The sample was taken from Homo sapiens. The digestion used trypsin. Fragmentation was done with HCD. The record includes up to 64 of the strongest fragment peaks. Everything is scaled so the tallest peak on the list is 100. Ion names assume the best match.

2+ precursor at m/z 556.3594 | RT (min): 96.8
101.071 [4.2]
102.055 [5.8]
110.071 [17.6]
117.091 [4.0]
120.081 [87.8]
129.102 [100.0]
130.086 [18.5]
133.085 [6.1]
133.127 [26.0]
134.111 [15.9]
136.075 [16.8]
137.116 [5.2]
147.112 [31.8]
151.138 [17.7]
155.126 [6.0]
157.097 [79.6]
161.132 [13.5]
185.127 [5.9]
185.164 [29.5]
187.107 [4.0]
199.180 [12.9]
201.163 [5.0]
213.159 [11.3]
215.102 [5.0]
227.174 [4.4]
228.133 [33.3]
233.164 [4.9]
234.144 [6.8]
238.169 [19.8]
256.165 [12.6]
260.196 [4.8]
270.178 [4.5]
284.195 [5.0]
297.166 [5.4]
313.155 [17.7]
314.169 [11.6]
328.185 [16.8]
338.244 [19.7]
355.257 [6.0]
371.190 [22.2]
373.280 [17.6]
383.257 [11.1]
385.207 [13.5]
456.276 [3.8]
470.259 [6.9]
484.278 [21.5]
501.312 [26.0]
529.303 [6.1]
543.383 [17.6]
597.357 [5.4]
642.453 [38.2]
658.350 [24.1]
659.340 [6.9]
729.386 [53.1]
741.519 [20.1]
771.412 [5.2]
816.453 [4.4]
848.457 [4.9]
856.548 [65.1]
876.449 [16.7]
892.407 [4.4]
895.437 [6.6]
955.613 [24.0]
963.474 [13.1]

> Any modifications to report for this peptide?
Yes. Modification list: carbamylation on the N-terminus.

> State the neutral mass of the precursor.
1110.704 Da. Working: subtract the proton mass 1.00728 from the m/z, then multiply by 2.

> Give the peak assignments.
147.112 (y1+ +K) | 260.196 (y2+ +L) | 373.280 (y3+ +I) | 543.383 (y5+ +AV) | 642.453 (y6+ +V) | 741.519 (y7+ +V) | 856.548 (y8+ +D) | 955.613 (y9+ +V) | 157.097 (b1+ +(carb)-L) | 256.165 (b2+ +V) | 371.190 (b3+ +D) | 470.259 (b4+ +V) | 130.086 (y1-NH3+) | 129.102 (a1+) | 185.164 (internal VI-CO) | 187.107 (internal VD-CO) | 199.180 (internal IL-CO) | 213.159 (internal VI) | 215.102 (internal VD) | 227.174 (internal IL) | 270.178 (internal VVA) | 284.195 (internal AVI) | 314.169 (internal VDV) | 385.207 (internal DVVA)

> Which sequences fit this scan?
(carb)-LVDVVAVILK (confidence 99%)

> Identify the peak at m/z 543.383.
m/z 543.383: y5+, the last 5 residues (AVILK), charge 1+.

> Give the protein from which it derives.
Tubulin-specific chaperone D (TBCD, Q9BTW9), residues 437 to 446.